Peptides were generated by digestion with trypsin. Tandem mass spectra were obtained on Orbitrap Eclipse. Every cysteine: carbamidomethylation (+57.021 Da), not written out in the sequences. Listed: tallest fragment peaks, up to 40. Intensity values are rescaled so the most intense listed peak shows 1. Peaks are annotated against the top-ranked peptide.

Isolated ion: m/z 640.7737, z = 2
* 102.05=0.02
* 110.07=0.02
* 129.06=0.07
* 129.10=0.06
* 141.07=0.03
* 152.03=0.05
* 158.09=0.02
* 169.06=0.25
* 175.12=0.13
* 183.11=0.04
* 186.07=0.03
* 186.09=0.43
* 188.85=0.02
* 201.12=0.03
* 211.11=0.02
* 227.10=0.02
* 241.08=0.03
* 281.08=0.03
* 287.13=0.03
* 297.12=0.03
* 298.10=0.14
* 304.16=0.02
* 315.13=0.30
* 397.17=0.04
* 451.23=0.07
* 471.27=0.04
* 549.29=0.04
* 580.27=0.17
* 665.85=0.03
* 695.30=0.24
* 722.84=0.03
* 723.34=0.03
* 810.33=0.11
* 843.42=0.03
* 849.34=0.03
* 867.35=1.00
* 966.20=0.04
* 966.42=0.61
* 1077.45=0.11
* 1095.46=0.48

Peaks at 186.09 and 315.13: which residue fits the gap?
The gap equals 129.04 and corresponds to glutamate (E), which has a residue mass of 129.04.

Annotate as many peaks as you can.
175.12 is y1 +R, 304.16 is y2 +E, 451.23 is y3 +F, 580.27 is y4 +E, 695.30 is y5 +D, 810.33 is y6 +D, 867.35 is y7 +G, 966.42 is y8 +V, 1095.46 is y9 +E, 186.09 is b2 +GQ, 315.13 is b3 +E, 849.34 is y7-H2O, 1077.45 is y9-H2O, 169.06 is b2-NH3, 297.12 is b3-H2O, 298.10 is b3-NH3, 397.17 is b4-NH3, 158.09 is a2, 287.13 is a3, 102.05 is imm. E

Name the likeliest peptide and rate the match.
- GQEVGDDEFER (0.99)

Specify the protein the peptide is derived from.
PLU-1 family protein (TGME49_253750, S8F7G4), residues 5849 to 5859.

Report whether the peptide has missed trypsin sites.
Count: 0.

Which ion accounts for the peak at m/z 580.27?
The ion y4 gives the peak at m/z 580.27; it corresponds to the last 4 residues (EFER), charge 1+.